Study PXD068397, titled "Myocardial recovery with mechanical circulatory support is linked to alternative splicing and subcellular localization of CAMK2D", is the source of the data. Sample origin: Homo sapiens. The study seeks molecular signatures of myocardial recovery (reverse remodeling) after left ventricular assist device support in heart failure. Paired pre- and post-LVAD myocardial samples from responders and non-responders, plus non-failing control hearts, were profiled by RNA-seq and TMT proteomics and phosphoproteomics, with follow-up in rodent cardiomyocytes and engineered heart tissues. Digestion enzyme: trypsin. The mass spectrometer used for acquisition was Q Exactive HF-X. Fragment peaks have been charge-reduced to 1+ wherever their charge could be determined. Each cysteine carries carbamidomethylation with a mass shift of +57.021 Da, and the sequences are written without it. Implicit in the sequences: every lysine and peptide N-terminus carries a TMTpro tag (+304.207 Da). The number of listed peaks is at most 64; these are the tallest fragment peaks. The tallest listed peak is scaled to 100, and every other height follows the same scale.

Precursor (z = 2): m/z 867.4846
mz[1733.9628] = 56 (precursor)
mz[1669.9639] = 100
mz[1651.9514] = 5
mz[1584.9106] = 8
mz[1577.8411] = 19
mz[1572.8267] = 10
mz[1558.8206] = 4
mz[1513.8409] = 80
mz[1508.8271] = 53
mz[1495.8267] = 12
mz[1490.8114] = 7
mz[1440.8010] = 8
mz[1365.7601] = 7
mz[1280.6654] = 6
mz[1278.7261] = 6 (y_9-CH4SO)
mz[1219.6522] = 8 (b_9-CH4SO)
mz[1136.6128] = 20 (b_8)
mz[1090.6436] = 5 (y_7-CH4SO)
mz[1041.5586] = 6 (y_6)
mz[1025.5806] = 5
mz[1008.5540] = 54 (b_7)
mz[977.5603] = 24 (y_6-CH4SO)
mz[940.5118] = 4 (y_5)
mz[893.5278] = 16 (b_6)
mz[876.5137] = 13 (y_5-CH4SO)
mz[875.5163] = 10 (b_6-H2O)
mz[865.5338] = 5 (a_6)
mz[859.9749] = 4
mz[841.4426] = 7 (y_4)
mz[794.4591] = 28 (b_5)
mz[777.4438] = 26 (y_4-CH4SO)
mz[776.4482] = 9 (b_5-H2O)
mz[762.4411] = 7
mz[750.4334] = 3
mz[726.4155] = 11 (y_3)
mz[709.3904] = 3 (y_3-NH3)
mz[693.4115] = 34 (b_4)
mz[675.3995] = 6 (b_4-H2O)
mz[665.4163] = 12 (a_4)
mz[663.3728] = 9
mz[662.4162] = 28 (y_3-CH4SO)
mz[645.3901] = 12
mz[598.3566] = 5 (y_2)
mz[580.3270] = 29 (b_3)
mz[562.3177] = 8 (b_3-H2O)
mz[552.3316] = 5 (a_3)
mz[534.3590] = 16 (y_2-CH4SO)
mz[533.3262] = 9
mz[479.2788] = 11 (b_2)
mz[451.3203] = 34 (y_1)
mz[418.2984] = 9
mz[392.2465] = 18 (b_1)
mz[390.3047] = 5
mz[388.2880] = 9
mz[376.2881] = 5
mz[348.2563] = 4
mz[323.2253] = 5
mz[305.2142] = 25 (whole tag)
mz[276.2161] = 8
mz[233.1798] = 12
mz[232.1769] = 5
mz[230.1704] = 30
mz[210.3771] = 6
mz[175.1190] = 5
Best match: SSTITVDQM(+15.99)K, probability 99%
Modified residues: oxidation on M9 | Theoretical neutral mass: 1732.9526 Da | Error: +1.2 ppm | Share of listed intensity explained: 54% | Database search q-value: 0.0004 | Source protein: Programmed cell death protein 4 (PDCD4, Q53EL6) | Protein positions: 393-402 | Order not shown by the fragments: none